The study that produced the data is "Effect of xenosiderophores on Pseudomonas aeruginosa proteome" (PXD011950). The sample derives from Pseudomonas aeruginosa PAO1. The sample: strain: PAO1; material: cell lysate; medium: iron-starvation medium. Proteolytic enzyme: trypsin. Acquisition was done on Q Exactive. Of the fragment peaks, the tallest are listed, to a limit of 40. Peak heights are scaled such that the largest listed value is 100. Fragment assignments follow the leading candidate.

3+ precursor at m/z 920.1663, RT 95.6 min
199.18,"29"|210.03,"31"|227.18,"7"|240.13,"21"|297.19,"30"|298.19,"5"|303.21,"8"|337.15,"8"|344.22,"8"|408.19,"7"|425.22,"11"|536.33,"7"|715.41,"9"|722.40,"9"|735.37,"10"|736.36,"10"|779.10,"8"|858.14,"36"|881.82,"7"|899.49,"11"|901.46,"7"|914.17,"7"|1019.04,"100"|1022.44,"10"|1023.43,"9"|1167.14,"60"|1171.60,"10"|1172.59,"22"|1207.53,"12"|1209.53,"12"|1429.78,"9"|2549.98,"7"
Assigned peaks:
* 303.21 = y2
* 344.22 = y5²⁺
* 1429.78 = y13
* 715.41 = y13²⁺
* 899.49 = y17²⁺
* 1019.04 = y20²⁺
* 1167.14 = y23²⁺
* 858.14 = y26³⁺
* 881.82 = y27³⁺
* 425.22 = b5
* 337.15 = b4-NH3
* 408.19 = b5-NH3
* 914.17 = precursor-NH3³⁺
* 240.13 = int APA
* 297.19 = int PAK
Ranked matches:
1) NAPAAPAKPAAPAAEAPIFAAGDRVEKR selected as M+1 - uncertain, 60%
2) other - uncertain, 40%
Precursor neutral mass: 2757.477 Da (M+1 peak)